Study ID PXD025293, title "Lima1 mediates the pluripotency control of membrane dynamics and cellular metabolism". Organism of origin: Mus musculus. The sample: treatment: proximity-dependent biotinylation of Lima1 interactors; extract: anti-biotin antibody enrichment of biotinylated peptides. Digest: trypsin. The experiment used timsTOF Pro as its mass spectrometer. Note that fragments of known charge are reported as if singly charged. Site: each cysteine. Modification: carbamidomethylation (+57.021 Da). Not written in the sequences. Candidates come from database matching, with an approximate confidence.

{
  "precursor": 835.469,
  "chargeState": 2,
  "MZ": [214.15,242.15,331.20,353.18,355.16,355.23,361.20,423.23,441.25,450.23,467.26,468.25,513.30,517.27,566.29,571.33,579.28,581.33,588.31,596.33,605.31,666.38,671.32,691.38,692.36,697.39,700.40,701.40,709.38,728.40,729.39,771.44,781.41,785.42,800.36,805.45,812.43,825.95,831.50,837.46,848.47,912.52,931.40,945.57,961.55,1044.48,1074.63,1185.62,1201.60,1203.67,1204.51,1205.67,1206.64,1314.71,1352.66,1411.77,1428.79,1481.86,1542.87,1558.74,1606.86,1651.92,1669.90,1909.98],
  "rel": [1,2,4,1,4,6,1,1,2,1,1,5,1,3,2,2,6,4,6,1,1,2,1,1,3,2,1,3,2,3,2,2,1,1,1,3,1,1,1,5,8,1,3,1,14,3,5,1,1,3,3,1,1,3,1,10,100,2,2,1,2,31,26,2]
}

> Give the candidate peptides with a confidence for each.
QLPQEIIFLAWSPK - 99%

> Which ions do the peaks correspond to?
- 214.15: a(2)
- 242.15: b(2)
- 331.20: y(3)
- 355.16: int(PQE)
- 450.23: b(4)-NH3
- 467.26: b(4)
- 468.25: int(LPQE)
- 517.27: y(4)
- 579.28: b(5)-NH3
- 581.33: int(PQEII)
- 588.31: y(5)
- 666.38: y(11)++
- 691.38: b(6)-H2O
- 692.36: b(6)-NH3
- 701.40: y(6)
- 709.38: b(6)
- 728.40: int(PQEIIF)
- 771.44: y(13)++
- 805.45: b(7)-NH3
- 848.47: y(7)
- 961.55: y(8)
- 1074.63: y(9)
- 1203.67: y(10)
- 1314.71: y(11)-NH3
- 1411.77: y(12)-NH3
- 1428.79: y(12)

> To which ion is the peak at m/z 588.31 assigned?
m/z: 588.31 | Ion: y(5) | Description: the last 5 residues (AWSPK), charge 1+

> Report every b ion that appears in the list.
b2, b4 and b6.

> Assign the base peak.
Assignment for m/z 1428.79: y(12), i.e. the last 12 residues (PQEIIFLAWSPK), charge 1+.